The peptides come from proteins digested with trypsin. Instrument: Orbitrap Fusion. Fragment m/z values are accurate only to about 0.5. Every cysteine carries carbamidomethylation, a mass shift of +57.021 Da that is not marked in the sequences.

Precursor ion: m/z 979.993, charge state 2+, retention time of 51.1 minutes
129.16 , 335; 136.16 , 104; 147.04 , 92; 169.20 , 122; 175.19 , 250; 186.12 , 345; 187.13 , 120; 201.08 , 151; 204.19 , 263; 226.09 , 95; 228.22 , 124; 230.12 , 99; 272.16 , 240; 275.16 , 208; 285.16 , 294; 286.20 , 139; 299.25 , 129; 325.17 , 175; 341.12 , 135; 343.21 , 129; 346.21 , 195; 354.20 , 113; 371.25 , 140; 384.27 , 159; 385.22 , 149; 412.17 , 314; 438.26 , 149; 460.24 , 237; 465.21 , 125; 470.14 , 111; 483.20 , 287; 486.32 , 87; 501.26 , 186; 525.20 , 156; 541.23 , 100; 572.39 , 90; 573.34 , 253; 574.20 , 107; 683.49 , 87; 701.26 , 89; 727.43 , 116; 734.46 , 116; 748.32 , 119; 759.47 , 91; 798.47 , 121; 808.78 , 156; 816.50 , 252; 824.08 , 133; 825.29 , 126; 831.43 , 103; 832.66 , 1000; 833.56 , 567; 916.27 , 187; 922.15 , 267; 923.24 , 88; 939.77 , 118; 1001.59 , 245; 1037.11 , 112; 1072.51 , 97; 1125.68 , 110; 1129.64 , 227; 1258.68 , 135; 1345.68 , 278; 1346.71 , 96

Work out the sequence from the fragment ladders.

In neutral form, the 2+ precursor at m/z 979.993 has a mass of 1957.971 Da.

y series (read from the C-terminus; start 19.018, water plus a proton):
y1 147.04: +128.02 = K/Q
y2 204.19: +57.15 = G
y3 275.16: +70.97 = A
y4 346.21: +71.05 = A
y5 460.24: +114.03 = N
y6 573.34: +113.10 = L/I
y ion 759.47: +186.13 = a gap that may be W, or A + D, or E + G, or S + V (this step gives no order)
y ion 816.50: +57.03 = G
y ion 1001.59: +185.09 = a gap that may be A + N, or G + K/Q (this step gives no order)
y ion 1072.51: +70.92 = A
y ion 1129.64: +57.13 = G
y ion 1258.68: +129.04 = E
y ion 1345.68: +87.00 = S
MH+ minus the last y ion: 613.30 = a gap of unknown composition

Starting from a proton (1.007), the b series reads from the N-terminus:
b2 201.08: +200.07 = a gap that may be A + E, or L/I + S, or T + V (this step gives no order)
b3 272.16: +71.08 = A
b4 343.21: +71.05 = A
b6 501.26: +158.05 = a gap that may be A + S, or G + T (this step gives no order)
b8 701.26: +200.00 = a gap that may be A + E, or L/I + S, or T + V (this step gives no order)

Given the precursor mass, the b ion at 501.26 and the y ion at 1345.68 break bonds that are 113.05 apart: L/I

Combined: (200.07 Da)AA(158.05 Da)LSEGA(185.09 Da)G(186.13 Da)LNAAG(K/Q). These steps give only the mass of each gap. Mass does not tell L from I, so L stands for either.

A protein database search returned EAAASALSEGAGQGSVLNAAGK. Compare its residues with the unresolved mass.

200.07: EA, 200.080 by calculation
158.05: SA, 158.069 by calculation
185.09: GQ, 185.080 by calculation
186.13: SV, 186.100 by calculation
Whole peptide: calculated 1957.970 Da, measured 1957.971.

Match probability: 99%
Peak labels:
129.16,y1-18
147.04,y1
186.12,y2-18
201.08,b2
204.19,y2
272.16,b3
275.16,y3
325.17,b4-18
343.21,b4
346.21,y4
412.17,b5-18
460.24,y5
483.20,b6-18
501.26,b6
573.34,y6
574.20,y6 isotope
701.26,b8
759.47,y8
798.47,y9-18
816.50,y9
1001.59,y11
1072.51,y12
1129.64,y13
1258.68,y14
1345.68,y15
1346.71,y15 isotope